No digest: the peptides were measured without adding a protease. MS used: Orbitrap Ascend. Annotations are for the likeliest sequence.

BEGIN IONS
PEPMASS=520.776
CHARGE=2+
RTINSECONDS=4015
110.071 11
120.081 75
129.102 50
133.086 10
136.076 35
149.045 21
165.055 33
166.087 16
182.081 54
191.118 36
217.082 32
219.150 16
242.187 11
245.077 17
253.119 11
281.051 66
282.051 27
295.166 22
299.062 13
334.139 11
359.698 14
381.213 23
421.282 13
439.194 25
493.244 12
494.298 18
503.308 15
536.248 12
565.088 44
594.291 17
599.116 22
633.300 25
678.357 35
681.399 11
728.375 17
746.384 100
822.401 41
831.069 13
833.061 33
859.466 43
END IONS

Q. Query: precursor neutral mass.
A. The neutral mass is 1039.537 Da, from (m/z − 1.00728) × 2.

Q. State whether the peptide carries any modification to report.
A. Nope.

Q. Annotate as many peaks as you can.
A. 182.081 [y1 +Y], 295.166 [y2 +L], 439.194 [b4], 536.248 [b5 +P], 633.300 [b6 +P], 746.384 [b7 +L], 859.466 [b8 +L], 728.375 [b7-H2O], 421.282 [PPLL internal], 110.071 [Imm-H], 136.076 [Imm-Y]

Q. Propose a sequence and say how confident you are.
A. TAHEPPLLY (confidence 99%)
Likely interfering peptide: AFDLTKTNM (2+), giving 334.139 [b3], 493.244 [y4], 594.291 [y5], 822.401 [y7]